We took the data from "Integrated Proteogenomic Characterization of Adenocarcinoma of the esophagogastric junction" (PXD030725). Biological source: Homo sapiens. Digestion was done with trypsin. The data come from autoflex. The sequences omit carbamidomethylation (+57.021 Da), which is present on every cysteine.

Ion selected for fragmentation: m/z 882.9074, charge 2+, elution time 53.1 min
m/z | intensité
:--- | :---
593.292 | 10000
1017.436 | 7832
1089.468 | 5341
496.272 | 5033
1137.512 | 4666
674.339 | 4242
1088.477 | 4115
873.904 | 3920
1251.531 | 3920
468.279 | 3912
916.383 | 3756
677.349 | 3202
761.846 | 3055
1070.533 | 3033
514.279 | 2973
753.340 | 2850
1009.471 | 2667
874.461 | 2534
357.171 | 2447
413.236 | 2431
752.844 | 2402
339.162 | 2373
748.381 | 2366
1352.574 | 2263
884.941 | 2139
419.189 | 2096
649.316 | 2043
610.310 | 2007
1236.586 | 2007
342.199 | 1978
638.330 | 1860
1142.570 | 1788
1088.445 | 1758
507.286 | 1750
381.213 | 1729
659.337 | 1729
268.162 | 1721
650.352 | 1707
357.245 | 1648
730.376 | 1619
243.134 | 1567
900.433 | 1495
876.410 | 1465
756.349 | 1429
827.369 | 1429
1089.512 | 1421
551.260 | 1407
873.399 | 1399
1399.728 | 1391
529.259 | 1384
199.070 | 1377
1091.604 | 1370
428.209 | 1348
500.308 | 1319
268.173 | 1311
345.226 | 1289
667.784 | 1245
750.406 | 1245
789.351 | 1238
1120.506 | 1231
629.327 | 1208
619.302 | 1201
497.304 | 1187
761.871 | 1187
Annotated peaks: y3 at 381.21, y5 at 593.29, y6 at 756.35, y7 at 916.38, y8 at 1017.44, y9 at 1088.48, y10 at 1251.53, y11 at 1352.57, y13^2 at 761.85, b2 at 243.13, b3 at 342.20, b4 at 413.24, b5 at 514.28, b6 at 677.35, b7 at 748.38, b9 at 1009.47, y11-H2O^2 at 667.78, y13-H2O^2 at 752.84, y13-NH3^2 at 753.34, b5-H2O at 496.27, b6-H2O at 659.34, b7-H2O at 730.38, parent-H2O^2 at 873.90
Call: IEVATYATCYPDFSK, very high, 99%
Modified residues: only the fixed ones
Theoretical neutral mass: 1763.8076 Da
Matched intensity: 48%
Bond coverage: 10 of 14
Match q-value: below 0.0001
Measured neutral mass: 1763.800 Da